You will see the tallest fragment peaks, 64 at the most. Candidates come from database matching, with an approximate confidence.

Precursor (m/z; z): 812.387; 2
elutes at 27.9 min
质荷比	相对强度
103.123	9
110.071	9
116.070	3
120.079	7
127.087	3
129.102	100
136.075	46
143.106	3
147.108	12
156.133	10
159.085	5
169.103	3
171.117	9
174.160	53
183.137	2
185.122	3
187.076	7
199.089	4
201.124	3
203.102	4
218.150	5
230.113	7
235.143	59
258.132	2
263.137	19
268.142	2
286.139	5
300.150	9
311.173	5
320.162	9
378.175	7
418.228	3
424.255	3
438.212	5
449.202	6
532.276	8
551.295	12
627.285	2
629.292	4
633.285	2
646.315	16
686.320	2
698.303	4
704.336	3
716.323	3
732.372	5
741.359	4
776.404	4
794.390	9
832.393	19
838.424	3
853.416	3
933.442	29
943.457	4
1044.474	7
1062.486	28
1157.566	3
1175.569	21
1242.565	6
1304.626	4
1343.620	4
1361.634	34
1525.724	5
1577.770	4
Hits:
- YVGELETWNNAEAK (99%)
Theoretical neutral mass: 1622.7577 Da
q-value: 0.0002
Fragment annotation: y2+ 218.150 | y4+ 418.228 | y5+ 532.276 | y6+ 646.315 | y7+ 832.393 | y8+ 933.442 | y9+ 1062.486 | y10+ 1175.569 | y12+ 1361.634 | b2+ 263.137 | b3+ 320.162 | b4+ 449.202 | y1-H2O+ 129.102 | y2-NH3+ 201.124 | y6-NH3+ 629.292 | y9-H2O+ 1044.474 | y10-H2O+ 1157.566 | y12-H2O+ 1343.620 | a2+ 235.143 | int. VGE 286.139 | Imm-Y 136.075

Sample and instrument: Digestion was done with trypsin.